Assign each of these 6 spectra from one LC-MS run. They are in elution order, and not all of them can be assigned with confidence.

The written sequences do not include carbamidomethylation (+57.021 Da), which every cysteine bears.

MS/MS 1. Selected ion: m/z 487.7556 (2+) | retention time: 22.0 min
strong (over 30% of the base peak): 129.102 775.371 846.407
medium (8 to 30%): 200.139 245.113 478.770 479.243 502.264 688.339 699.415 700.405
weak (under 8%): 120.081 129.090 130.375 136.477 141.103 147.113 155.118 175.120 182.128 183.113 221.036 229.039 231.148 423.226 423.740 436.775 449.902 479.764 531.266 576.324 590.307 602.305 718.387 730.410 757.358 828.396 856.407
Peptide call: KASWTRPE (almost certain, 98%)
Mods: none | Monoisotopic mass: 973.4981 Da | Bonds covered: 5 of 7
Marked peaks:
| m/z | ion |
|---|---|
| 182.13 | b2-H2O |
| 183.11 | b2-NH3 |
| 200.14 | b2 |
| 245.11 | y2 |
| 479.24 | precursor-NH3²⁺ |
| 502.26 | y4 |
| 531.27 | int(SWTR) |
| 688.34 | y5 |
| 757.36 | y6-H2O |
| 775.37 | y6 |
| 828.40 | y7-H2O |
| 846.41 | y7 |

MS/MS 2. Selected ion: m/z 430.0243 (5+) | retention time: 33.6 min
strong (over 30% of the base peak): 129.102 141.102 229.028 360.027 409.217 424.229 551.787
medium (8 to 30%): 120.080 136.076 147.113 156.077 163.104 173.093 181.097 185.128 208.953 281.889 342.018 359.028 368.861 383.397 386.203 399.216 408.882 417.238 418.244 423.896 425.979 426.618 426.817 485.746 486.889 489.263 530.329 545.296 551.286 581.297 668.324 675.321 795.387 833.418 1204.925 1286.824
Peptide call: unassigned

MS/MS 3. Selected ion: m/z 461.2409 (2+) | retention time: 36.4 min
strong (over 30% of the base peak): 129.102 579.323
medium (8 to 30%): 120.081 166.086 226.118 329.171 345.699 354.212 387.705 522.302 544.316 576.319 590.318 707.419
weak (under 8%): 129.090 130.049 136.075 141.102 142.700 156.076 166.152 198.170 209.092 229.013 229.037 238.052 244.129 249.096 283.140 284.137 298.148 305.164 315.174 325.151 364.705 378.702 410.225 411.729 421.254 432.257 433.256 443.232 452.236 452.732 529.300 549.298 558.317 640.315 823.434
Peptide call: (+42.01)-GDKGTRVF (almost certain, 99%)
Mods: acetylation on the N-terminus | Monoisotopic mass: 920.4716 Da | Bonds covered: 7 of 7
Marked peaks:
| m/z | ion |
|---|---|
| 120.08 | immonium F |
| 166.09 | y1 |
| 244.13 | int(DK) |
| 315.17 | int(GTR) |
| 325.15 | b3-H2O |
| 329.17 | b6²⁺ |
| 345.70 | y6-NH3²⁺ |
| 354.21 | y6²⁺ |
| 378.70 | b7²⁺ |
| 411.73 | y7²⁺ |
| 421.25 | y3 |
| 452.24 | precursor-H2O²⁺ |
| 452.73 | precursor-NH3²⁺ |
| 522.30 | y4 |
| 579.32 | y5 |
| 707.42 | y6 |

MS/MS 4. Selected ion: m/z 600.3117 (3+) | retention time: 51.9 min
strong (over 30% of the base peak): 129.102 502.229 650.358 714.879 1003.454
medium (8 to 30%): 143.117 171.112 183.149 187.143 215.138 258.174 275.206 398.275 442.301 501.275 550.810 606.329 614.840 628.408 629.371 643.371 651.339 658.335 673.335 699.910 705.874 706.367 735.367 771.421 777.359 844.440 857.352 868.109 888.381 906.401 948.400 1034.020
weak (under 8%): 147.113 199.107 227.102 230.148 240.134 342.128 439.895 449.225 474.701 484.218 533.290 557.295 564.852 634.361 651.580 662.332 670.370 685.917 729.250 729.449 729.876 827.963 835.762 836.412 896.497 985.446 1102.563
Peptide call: KENQWLGVSVRSQGPGG (about even, 50%)
Marked peaks:
| m/z | ion |
|---|---|
| 230.15 | a2 |
| 240.13 | b2-H2O |
| 484.22 | y6-H2O |
| 502.23 | y6 |
| 557.30 | y12²⁺ |
| 658.34 | y7 |
| 844.44 | y9 |

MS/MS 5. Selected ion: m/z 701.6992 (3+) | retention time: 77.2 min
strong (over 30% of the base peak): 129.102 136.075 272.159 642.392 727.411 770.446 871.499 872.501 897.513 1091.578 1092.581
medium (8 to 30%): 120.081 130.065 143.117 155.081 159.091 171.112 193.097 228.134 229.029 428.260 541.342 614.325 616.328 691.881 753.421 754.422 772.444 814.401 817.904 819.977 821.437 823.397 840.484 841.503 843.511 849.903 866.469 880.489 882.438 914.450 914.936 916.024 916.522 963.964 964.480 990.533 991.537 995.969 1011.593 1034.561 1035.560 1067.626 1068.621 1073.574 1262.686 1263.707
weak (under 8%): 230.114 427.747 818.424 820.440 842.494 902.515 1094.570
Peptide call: no confident match
Part of the spectrum fits: KVNNASLIGLGYTQTLRPGV (3+), giving y3 272.16, y4 428.26, y5 541.34, b6 614.33, y6 642.39, b7 727.41, y7 770.45, y8 871.50, b9 897.51, y9 1034.56, b11 1067.63, y10 1091.58

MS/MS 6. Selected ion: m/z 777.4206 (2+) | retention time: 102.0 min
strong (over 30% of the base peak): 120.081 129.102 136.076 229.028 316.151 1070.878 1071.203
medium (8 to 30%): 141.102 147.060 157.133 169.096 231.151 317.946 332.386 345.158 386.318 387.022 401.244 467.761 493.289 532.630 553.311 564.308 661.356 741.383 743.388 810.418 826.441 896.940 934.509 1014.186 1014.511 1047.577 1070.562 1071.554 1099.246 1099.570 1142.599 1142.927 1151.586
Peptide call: unknown

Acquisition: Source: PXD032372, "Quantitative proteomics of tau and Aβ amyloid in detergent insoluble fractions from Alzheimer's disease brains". Material from Homo sapiens was analysed. Sample details: material: frontal cortex; clinical group: Alzheimer's disease. The proteins had been digested by Lys-N. Which instrument and fragmentation? Orbitrap Eclipse and HCD.